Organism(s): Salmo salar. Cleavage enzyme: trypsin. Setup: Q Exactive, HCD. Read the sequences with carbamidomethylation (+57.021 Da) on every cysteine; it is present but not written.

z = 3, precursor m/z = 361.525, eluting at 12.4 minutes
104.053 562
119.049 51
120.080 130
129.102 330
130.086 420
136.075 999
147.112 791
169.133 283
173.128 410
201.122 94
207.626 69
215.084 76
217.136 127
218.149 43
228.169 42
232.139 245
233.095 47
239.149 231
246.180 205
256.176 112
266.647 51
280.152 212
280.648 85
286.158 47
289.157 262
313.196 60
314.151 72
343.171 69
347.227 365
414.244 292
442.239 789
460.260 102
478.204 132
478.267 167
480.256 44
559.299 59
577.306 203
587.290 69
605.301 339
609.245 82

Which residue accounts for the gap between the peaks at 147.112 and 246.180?
Subtraction gives 99.068, which matches the residue mass of valine (V) (99.068).

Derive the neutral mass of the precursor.
1081.553 Da, which is the difference m/z − 1.00728 multiplied by 3.

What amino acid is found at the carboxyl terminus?
The residue is lysine (K).

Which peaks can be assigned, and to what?
147.11 y1, 246.18 y2, 347.23 y3, 478.27 y4, 256.18 b2, 313.20 b3, 442.24 b4, 605.30 b5, 129.10 y1-H2O, 130.09 y1-NH3, 228.17 y2-H2O, 460.26 y4-H2O, 239.15 b2-NH3, 120.08 b2-NH3(2+), 587.29 b5-H2O, 414.24 a4, 577.31 a5, 173.13 int. TV-CO, 201.12 int. TV, 215.08 int. MT-H2O, 233.10 int. MT, 343.17 int. RGE, 104.05 imm M, 136.08 imm Y

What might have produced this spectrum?
VRGEYMTVK
P(correct): 99%

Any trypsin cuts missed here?
Number missed: 1, directly after R2.